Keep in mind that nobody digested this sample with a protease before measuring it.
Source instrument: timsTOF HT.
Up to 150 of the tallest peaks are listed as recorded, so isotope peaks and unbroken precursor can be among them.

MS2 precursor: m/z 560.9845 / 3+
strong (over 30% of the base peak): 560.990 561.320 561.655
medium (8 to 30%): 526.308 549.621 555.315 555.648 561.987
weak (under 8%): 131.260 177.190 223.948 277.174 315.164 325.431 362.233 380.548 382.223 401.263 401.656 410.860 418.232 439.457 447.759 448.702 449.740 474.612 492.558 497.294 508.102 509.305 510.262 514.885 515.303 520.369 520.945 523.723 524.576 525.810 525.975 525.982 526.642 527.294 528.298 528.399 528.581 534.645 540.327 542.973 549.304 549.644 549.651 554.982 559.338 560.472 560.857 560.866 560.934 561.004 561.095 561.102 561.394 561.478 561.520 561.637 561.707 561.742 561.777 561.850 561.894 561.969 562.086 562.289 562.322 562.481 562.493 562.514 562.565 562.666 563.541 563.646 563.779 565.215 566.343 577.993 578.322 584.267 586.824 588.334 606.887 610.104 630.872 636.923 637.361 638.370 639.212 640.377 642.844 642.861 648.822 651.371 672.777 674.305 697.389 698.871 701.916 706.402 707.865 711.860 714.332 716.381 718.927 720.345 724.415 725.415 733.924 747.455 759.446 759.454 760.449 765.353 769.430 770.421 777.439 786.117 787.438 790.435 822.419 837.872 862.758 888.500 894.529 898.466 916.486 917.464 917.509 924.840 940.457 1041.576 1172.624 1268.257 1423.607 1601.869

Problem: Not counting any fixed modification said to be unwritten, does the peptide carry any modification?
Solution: Nope.

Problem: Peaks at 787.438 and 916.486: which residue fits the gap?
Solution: Here the gap is 129.048, a match for glutamate (E) with its residue mass of 129.043.

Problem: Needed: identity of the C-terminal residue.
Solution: Serine, written S.

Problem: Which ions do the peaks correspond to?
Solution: y4 = 509.305, y5 +Q = 637.361, y7++ +EK = 447.759, y8 +F = 1041.576, b4 = 527.294, b5 +L = 640.377, b6 +F = 787.438, b7 +E = 916.486, b9 +KQ = 1172.624, b9++ = 586.824, b11++ +KF = 724.415, y6-H2O = 747.455, b4-NH3 = 510.262, b6-H2O = 769.430, b6-NH3 = 770.421, b7-H2O = 898.466, b7-H2O++ = 449.740, b9-NH3++ = 578.322, a6 = 759.446, precursor-H2O+++ = 554.982, precursor-NH3+++ = 555.315, precursor-NH3+++ isotope = 555.648, y5 isotope = 638.370, a6 isotope = 760.449

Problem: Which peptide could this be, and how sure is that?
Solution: QLRELFEKQKFKS
Probability: 99%
Other possibilities: -